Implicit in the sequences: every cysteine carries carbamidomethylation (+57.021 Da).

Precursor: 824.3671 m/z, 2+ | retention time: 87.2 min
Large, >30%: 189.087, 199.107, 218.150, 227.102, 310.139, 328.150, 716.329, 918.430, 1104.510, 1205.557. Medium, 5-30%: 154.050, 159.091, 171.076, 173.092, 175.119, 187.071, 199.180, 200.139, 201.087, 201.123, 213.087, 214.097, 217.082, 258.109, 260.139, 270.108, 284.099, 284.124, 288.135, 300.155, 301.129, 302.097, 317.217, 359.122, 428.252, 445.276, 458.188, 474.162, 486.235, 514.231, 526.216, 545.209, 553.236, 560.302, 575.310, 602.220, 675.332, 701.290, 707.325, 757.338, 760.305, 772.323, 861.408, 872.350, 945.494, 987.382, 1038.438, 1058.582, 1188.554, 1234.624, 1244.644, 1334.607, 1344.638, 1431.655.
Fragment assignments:
218.150	y2
317.217	y3
445.276	y4
560.302	y5
675.332	y6
861.408	y7
918.430	y8
1104.510	y9
1205.557	y10
1334.607	y11
1431.655	y12
716.329	y12++
217.082	b2
200.139	y2-H2O
201.123	y2-NH3
428.252	y4-NH3
707.325	y12-H2O++
526.216	b5-H2O
189.087	a2
199.107	int. EP-CO
227.102	int. EP
260.139	int. TW-CO
288.135	int. TW
310.139	int. PET-H2O
328.150	int. PET
359.122	int. DDQ
458.188	int. DDQV
474.162	int. GWDD
514.231	int. PETW
159.091	immonium W
Peptide call: SEPETWGWDDQVAK (prob. 0.99)
Calculated mass: 1646.7213 Da | Error: -1.0 ppm | From protein: EVE domain-containing protein (SPO3857, Q5LLR4) | Residues: 8-21 | Measured neutral mass: 1646.720 Da | Residues whose order the peaks leave open: S1-E2, A13-K14

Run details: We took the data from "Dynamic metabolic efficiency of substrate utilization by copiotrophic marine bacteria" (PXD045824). Species in the dataset: Alteromonas macleodii and Ruegeria pomeroyi DSS-3. Sample conditions: strain: DSS-3; material: cells; medium: acetate. Proteolysis was carried out with trypsin. The measurements were made on Orbitrap Fusion.